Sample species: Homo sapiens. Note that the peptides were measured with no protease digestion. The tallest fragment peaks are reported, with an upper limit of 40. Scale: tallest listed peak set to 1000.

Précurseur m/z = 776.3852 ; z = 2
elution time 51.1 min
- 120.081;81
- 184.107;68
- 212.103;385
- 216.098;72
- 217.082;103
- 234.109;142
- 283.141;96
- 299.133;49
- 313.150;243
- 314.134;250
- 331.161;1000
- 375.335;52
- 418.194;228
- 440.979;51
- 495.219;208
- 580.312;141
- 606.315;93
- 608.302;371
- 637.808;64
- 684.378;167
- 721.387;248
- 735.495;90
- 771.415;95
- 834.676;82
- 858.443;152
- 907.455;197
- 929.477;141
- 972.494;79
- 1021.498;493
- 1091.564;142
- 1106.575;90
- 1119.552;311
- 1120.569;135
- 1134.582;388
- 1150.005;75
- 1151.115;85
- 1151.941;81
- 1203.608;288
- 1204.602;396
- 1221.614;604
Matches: {"LEDHILGENISPNT": 0.99}
Molecular formula: C66H106N18O25; Calculated mass: 1550.7577 Da; Matched intensity: 73%; Bonds covered: 8 of 13; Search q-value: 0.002; Species: Homo sapiens; Order not fixed by the main ion series: L1-H4, G7-E8, N13-T14
Fragment matches:
331.161: y3
1221.614: b11
1021.498: b9
1204.602: b11-18 isotope
1134.582: b10
212.103: internal PN
608.302: b5
1203.608: b11-18
314.134: y3-17
721.387: b6
313.150: y3-18
418.194: y4
495.219: b4
907.455: b8
234.109: y2
580.312: a5
217.082: y2-17
216.098: y2-18
184.107: internal PN-28
299.133: internal SPN